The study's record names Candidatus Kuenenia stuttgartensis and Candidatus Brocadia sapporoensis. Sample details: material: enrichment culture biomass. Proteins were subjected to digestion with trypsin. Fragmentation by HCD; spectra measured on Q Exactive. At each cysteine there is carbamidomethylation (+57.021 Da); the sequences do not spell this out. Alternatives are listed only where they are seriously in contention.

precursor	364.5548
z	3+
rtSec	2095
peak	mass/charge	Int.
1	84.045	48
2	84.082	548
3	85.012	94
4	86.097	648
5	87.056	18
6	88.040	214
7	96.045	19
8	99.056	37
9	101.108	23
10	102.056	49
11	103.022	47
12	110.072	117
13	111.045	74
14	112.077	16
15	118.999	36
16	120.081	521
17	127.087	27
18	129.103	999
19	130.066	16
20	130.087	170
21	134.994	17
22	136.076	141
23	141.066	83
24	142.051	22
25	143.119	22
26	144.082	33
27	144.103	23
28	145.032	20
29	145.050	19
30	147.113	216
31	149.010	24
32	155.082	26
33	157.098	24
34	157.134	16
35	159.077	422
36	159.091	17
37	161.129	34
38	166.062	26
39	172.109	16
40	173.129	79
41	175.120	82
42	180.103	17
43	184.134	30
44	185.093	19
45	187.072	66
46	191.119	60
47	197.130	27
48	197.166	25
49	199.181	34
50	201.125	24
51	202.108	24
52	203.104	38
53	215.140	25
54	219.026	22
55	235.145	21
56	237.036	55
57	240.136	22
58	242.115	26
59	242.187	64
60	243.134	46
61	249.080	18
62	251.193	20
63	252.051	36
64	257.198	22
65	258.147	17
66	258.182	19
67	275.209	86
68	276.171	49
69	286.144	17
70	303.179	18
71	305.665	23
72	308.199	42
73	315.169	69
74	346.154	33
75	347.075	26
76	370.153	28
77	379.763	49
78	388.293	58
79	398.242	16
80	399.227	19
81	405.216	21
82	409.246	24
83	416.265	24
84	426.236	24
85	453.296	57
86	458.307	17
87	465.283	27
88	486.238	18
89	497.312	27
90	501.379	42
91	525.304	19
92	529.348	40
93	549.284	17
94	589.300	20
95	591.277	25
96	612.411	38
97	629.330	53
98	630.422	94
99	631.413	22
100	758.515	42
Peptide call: DAFKELLKK, probability 99%
Elemental formula: C51H86N12O14 | Theoretical neutral mass: 1090.6386 Da | Explained intensity: 64% | Residues the ladder does not order: D1-A2
Peak annotations: y1 at 147.113, y2 at 275.209, y3 at 388.293, y4 at 501.379, y4^2 at 251.193, y5 at 630.422, y6 at 758.515, y6^2 at 379.763, y7^2 at 453.296, b2 at 187.072, b5 at 591.277, y1-H2O at 129.103, y1-NH3 at 130.087, y2-H2O at 257.198, y2-NH3 at 258.182, y5-H2O at 612.411, a1 at 88.040, a2 at 159.077, int(FKE) at 405.216, imm. E-H2O at 84.045, imm. K-NH3 at 84.082, imm. L/I at 86.097, imm. K at 101.108, imm. E at 102.056, imm. F at 120.081